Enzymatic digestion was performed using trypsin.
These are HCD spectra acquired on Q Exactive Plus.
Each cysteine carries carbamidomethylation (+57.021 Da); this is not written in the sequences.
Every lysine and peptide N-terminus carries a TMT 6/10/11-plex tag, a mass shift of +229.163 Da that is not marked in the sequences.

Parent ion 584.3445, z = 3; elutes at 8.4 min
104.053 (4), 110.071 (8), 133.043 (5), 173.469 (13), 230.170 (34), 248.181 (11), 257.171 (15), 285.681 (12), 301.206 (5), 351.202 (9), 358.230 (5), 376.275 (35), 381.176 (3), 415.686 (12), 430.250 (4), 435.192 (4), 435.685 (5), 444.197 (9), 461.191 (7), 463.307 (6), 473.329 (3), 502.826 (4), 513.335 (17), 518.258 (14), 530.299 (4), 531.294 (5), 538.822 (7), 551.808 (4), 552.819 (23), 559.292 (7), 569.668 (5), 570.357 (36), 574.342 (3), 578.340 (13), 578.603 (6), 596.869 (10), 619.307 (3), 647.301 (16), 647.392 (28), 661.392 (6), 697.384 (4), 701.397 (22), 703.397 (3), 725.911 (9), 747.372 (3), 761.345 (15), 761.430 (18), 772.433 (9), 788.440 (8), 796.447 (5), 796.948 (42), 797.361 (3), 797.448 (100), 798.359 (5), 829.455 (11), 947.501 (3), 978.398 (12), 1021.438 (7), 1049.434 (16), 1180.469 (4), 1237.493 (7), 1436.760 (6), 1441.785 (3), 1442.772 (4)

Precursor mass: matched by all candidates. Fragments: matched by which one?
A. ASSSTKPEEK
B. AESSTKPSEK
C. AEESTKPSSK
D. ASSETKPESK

Option C. Matched b and y ions by option: 3 for A, 5 for B, 12 for C and 4 for D.

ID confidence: very strong
Peaks accounted for: {"376.275": "y1", "230.170": "whole tag", "647.392": "y4", "552.819": "b6(2+)", "578.340": "prec-H2O(3+)", "596.869": "y7(2+)", "725.911": "y9(2+)", "559.292": "b3", "463.307": "y2", "661.392": "y8(2+)", "531.294": "a3", "301.206": "b1", "502.826": "y5(2+)", "430.250": "b2", "747.372": "b5"}